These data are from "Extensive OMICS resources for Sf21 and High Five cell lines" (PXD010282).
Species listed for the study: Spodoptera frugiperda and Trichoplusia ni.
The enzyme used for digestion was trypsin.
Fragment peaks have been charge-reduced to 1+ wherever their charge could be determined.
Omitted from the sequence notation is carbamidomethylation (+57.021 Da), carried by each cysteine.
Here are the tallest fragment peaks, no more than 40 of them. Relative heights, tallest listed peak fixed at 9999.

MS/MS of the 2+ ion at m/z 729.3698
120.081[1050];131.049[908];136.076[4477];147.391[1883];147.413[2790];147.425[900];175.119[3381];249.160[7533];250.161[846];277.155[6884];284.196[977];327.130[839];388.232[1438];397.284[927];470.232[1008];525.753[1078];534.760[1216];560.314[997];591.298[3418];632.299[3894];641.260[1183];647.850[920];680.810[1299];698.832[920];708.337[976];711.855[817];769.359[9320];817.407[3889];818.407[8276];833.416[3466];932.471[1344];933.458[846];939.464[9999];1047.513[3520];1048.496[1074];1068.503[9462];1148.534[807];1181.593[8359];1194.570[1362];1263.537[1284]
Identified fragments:
y1+ +R: 175.119
y3+ +VN: 388.232
y5+ +ED: 632.299
y6+ +H: 769.359
y8+ +GL: 939.464
y8++: 470.232
y9+ +E: 1068.503
y9++: 534.760
y10+ +L: 1181.593
y10++: 591.298
y11++ +L: 647.850
b2+ +YL: 277.155
y9-H2O++: 525.753
a2+: 249.160
immonium Y: 136.076
Plausible peptides:
#1 YLLEGLHEDVNR | 99%
Molecular formula: C64H100N18O21
Calculated mass: 1456.7310 Da
Precursor error: -4.1 ppm
Bond coverage: 8 of 11
Observed mass: 1456.725 Da